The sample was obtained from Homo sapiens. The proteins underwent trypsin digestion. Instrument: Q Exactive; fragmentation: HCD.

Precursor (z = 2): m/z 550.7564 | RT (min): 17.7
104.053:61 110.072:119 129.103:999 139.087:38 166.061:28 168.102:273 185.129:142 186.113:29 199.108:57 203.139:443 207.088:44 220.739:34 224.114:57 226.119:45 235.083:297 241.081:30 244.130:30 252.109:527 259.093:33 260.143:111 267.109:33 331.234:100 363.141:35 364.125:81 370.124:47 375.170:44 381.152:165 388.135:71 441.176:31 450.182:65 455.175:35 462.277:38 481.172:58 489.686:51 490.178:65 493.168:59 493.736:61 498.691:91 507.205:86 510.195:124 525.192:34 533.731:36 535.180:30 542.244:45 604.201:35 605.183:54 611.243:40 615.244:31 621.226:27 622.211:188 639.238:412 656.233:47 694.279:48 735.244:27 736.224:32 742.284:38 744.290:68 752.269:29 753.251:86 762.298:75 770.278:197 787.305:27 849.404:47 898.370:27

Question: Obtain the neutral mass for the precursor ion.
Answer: Taking the proton mass 1.00728 off the m/z and then multiplying by 2 gives 1099.498 Da.

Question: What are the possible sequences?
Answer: NHEEEMKAL (99%)

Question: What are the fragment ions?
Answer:
mz,ion
104.053,imm M
110.072,imm H
185.129,y2-H2O
203.139,y2
224.114,a2
235.083,b2-NH3
241.081,internal EE-H2O
252.109,b2
259.093,internal EE
260.143,internal MK
267.109,internal HE
331.234,y3
363.141,b3-H2O
364.125,b3-NH3
370.124,internal EEE-H2O
381.152,b3
388.135,internal EEE
441.176,b7-NH3^2+
462.277,y4
493.168,b4-NH3
493.736,y8^2+
510.195,b4
525.192,internal HEEE
542.244,precursor-NH3^2+
611.243,a5
621.226,b5-H2O
622.211,b5-NH3
639.238,b5
742.284,a6
752.269,b6-H2O
753.251,b6-NH3
770.278,b6
849.404,y7
898.370,b7

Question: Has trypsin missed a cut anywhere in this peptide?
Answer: Total missed: 1 (after K7).

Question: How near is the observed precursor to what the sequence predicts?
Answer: Theory gives m/z 550.7557; the error is then +1.3 ppm.

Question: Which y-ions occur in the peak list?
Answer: y2, y3, y4, y7 and y8.